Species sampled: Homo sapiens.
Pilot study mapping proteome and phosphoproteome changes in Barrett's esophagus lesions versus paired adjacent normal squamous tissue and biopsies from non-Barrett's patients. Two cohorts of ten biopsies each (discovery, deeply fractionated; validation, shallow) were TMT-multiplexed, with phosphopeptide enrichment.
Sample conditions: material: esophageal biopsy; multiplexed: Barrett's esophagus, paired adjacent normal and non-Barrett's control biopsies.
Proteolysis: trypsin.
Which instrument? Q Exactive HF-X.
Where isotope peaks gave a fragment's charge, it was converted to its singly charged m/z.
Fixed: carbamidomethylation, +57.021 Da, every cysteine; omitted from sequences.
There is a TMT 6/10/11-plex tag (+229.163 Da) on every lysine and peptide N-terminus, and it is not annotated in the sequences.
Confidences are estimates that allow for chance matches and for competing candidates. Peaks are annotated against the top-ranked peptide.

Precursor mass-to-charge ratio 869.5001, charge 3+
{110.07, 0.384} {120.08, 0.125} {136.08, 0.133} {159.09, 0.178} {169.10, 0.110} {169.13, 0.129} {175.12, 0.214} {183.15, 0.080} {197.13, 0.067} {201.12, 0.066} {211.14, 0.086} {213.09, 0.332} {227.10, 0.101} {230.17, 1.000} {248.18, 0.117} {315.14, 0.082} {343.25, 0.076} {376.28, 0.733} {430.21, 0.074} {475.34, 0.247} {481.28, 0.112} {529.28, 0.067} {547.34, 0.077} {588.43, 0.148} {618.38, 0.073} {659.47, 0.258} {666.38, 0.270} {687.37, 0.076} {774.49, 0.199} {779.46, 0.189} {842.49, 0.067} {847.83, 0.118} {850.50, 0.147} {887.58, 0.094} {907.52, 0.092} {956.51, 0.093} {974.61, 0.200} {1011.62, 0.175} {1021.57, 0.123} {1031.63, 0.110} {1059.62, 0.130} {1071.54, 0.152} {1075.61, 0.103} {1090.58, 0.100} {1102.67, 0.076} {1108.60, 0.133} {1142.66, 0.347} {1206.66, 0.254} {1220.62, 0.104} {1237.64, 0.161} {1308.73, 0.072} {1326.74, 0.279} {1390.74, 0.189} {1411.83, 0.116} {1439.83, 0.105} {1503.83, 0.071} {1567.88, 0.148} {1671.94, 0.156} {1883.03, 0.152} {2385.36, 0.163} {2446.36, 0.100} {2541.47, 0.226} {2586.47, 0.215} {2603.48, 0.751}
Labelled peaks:
m/z 376.28: y1
m/z 475.34: y2
m/z 588.43: y3
m/z 659.47: y4
m/z 774.49: y5
m/z 887.58: y6
m/z 974.61: y7
m/z 1102.67: y8
m/z 481.28: b4++
m/z 687.37: b8-H2O++
m/z 230.17: intact tag
Ranking:
  MNKEVM[Oxidation]PSIQSLDALVK: 95%
PTMs: oxidation on M6
Molecular formula: C106[13C]12H203N24[15N]3O33S2
Matched intensity: 28%
Cleavages seen: 9 of 16
Protein: Gastrokine-1 (GKN1, Q9NS71)
Organism: Homo sapiens